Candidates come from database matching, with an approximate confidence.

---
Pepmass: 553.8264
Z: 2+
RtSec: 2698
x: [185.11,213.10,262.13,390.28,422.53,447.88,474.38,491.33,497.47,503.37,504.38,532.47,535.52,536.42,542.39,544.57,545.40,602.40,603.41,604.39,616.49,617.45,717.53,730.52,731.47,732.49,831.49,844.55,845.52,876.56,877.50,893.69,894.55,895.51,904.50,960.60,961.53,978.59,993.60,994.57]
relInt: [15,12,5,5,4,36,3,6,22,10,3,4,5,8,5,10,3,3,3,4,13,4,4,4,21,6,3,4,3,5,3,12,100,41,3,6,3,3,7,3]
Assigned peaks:
894.55  y7
895.51  y7 isotope
447.88  y7++
497.47  y8++
731.47  y6
185.11  a2
616.49  y5
213.10  b2
503.37  y4
993.60  y8
491.33  b4
732.49  y6 isotope
960.60  b8
876.56  y7-H2O
262.13  y2
390.28  y3
604.39  b5
617.45  y5 isotope
717.53  b6
994.57  y8 isotope
504.38  y4 isotope
961.53  b8 isotope
845.52  b7
ID: IVYDLLKDK
Confidence: almost certain
Formula: C52H87N11O15 | Monoisotopic mass: 1105.6383 Da | Precursor mass error: -0.1 ppm | Matched intensity: 81% | Neutral mass: 1105.638 Da | Order taken from the database: none

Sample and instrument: Digestion was done with trypsin. Spectra were acquired by CID fragmentation; the instrument was LTQ Orbitrap Velos. Fragments were measured at unit resolution, so match them within 0.5 m/z.